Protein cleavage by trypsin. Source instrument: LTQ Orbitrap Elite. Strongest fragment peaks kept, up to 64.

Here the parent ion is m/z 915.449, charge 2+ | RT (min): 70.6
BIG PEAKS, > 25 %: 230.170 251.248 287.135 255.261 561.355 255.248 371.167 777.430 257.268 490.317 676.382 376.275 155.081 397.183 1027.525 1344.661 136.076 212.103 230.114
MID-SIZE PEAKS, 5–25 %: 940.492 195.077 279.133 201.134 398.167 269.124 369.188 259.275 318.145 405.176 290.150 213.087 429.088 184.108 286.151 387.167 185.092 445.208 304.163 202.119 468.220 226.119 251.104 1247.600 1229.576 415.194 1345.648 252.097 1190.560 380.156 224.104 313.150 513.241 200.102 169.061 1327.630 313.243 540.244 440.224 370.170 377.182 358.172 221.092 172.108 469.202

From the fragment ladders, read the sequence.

The 2+ precursor at m/z 915.449 corresponds to a neutral mass of 1828.883 Da.

y series, C-terminal residue first, counted from water plus a proton (19.018):
y1 376.275: +357.257 = K(+229.16)
y2 490.317: +114.042 = N
y3 561.355: +71.038 = A
y4 676.382: +115.027 = D
y5 777.430: +101.048 = T
y6 940.492: +163.062 = Y
y7 1027.525: +87.033 = S
y9 1247.600: +220.075 = possibly G + Y
y10 1344.661: +97.061 = P
From the final y ion to the full peptide (MH+): 485.23 = a gap, not read here

The b ions, taken from the N-terminus, build up from a proton (1.007):
b2 230.114: +229.107 = possibly Q + T
b3 287.135: +57.021 = G
b4 415.194: +128.059 = Q

Joining the ladders at b 415.194 and y 1344.661: 71.04 = A

The steps fix (229.107 Da)GQAP(220.075 Da)SYTDANK(tmt), where a mass stands for residues that they leave open.

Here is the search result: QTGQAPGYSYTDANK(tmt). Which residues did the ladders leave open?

229.107: QT, 229.106 by calculation
220.075: GY, 220.085 by calculation
Total: 1828.879 Da calculated, 1828.883 Da from the precursor.

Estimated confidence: almost certain, 99%
Interpreted peaks:
136.08	imm. Y
155.08	int(PG)
172.11	int(QA-CO)
200.10	int(QA)
202.12	a2
212.10	b2-H2O
213.09	b2-NH3
221.09	int(GY)
226.12	int(APG)
230.11	b2
230.17	cleaved tag
251.10	int(YS)
269.12	b3-H2O
287.14	b3
318.15	int(PGY)
358.17	int(TGQA)
376.28	y1
397.18	b4-H2O
398.17	b4-NH3
405.18	int(PGYS)
415.19	b4
468.22	b5-H2O
469.20	b5-NH3
490.32	y2
561.36	y3
676.38	y4
777.43	y5
940.49	y6
1027.53	y7
1247.60	y9
1327.63	y10-NH3
1344.66	y10